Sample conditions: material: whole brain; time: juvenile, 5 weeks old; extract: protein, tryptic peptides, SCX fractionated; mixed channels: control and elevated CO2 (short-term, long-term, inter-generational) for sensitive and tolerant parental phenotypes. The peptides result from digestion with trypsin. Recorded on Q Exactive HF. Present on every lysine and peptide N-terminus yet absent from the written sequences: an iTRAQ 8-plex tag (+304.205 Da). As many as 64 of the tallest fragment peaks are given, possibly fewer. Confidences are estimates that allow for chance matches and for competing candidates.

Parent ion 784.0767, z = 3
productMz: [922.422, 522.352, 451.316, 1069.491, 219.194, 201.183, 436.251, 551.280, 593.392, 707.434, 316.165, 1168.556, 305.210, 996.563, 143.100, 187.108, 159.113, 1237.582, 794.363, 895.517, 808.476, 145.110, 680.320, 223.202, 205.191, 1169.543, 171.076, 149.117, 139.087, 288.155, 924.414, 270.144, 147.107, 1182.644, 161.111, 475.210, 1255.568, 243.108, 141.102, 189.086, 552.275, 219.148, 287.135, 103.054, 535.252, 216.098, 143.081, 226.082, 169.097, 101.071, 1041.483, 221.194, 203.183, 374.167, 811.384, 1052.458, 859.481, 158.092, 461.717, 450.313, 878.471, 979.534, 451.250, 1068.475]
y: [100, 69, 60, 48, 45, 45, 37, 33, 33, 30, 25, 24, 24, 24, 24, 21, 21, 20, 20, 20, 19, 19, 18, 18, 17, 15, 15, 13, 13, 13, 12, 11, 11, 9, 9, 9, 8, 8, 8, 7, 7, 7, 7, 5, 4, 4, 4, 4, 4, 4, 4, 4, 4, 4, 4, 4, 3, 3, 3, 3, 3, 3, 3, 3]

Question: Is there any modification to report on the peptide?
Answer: No.

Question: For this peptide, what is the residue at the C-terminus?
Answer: Lysine (K)

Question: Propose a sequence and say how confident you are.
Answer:
* MDENQFVSVTSTNAAK	99%

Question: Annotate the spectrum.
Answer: 922.422 b5, 522.352 y2, 451.316 y1, 1069.491 b6, 436.251 b1, 551.280 b2, 593.392 y3, 707.434 y4, 1168.556 b7, 305.210 cleaved tag, 996.563 y7, 187.108 int. VS, 159.113 int. VS-CO, 1237.582 b8-H2O, 794.363 b4, 895.517 y6, 808.476 y5, 680.320 b3, 171.076 int. TS-H2O, 288.155 int. SVT, 270.144 int. SVT-H2O, 1182.644 y9, 243.108 int. NQ, 189.086 int. TS, 287.135 int. TNA, 216.098 int. TN, 143.081 int. AA, 169.097 int. VS-H2O, 101.071 imm Q, 374.167 int. STNA, 1052.458 b6-NH3, 979.534 y7-NH3

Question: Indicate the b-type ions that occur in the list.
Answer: b1, b2, b3, b4, b5, b6 and b7.

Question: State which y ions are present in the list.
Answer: y1, y2, y3, y4, y5, y6, y7 and y9.

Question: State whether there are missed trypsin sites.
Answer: None.